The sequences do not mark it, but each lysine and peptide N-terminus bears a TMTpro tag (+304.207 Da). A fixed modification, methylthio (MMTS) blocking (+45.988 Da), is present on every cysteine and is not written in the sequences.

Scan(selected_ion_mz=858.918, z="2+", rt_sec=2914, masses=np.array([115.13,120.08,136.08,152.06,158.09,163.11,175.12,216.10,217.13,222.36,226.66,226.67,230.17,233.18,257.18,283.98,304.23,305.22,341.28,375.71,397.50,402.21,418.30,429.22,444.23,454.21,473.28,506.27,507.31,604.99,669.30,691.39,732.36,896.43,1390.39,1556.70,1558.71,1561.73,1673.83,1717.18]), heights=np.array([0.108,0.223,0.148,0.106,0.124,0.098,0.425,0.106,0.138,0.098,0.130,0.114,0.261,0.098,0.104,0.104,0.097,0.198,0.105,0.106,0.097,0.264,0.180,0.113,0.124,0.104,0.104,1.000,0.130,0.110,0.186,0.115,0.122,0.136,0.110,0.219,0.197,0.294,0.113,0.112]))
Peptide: CTNVQISDSPFR (prob. 80%) or something else (prob. 20%)
Observed mass: 1715.821 Da
Annotation: 175.12 -> y1+; 506.27 -> y4+; 454.21 -> b1+; 669.30 -> b3+; 896.43 -> b5+; 158.09 -> y1-NH3+; 402.21 -> y3-NH3+; 120.08 -> imm. F; 305.22 -> cleaved tag

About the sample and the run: Biological source: Homo sapiens. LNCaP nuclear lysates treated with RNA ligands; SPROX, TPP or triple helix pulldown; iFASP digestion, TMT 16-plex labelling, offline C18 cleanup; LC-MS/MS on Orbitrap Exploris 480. Conditions of this sample: strain: LNCaP; material: nuclear lysate. enzyme=trypsin. Acquisition details: instrument Orbitrap Exploris 480, fragmentation HCD.